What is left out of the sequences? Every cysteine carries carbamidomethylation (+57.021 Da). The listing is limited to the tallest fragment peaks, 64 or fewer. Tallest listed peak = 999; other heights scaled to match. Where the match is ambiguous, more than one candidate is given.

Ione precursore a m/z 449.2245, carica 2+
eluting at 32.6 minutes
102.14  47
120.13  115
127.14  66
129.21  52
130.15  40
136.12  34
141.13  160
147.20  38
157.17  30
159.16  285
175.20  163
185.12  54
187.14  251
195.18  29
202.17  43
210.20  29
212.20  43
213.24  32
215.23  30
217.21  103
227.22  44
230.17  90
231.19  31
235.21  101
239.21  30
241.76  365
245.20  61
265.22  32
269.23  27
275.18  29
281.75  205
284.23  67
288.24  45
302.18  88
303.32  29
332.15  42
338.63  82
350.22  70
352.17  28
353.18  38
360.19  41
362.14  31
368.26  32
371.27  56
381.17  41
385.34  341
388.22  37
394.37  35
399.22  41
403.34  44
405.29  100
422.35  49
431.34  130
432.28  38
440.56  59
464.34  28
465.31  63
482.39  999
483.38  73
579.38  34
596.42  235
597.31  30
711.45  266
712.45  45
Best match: GEDNPPLR
Assignment confidence: 99%
Other possibilities: n/a
Chemical formula: C37H60N12O14 | Mass error: -0.8 ppm | Share of listed intensity explained: 58% | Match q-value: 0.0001 | Measured neutral mass: 896.434 Da | Residues the ladder does not order: G1-E2
Identified fragments:
y1-H2O+	157.17
a2+	159.16
y1+	175.20
b2+	187.14
y4++	241.76
b3-H2O+	284.23
y2+	288.24
b3+	302.18
y3-NH3+	368.26
y3+	385.34
a4+	388.22
b4-NH3+	399.22
y4-NH3+	465.31
y4+	482.39
y4+ 13C	483.38
y5-NH3+	579.38
y5+	596.42
y5+ 13C	597.31
y6+	711.45
y6+ 13C	712.45

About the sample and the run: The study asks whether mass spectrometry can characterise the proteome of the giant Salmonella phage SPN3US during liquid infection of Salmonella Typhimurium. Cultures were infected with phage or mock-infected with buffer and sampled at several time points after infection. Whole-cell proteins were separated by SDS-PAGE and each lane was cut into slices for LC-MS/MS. Experimental condition: organism: Salmonella enterica serovar Typhimurium; material: cells; medium: M9CA medium with glucose. Peptides were generated by digestion with trypsin. Acquisition was done on Orbitrap Fusion Lumos. Fragment tolerance: 0.5 m/z.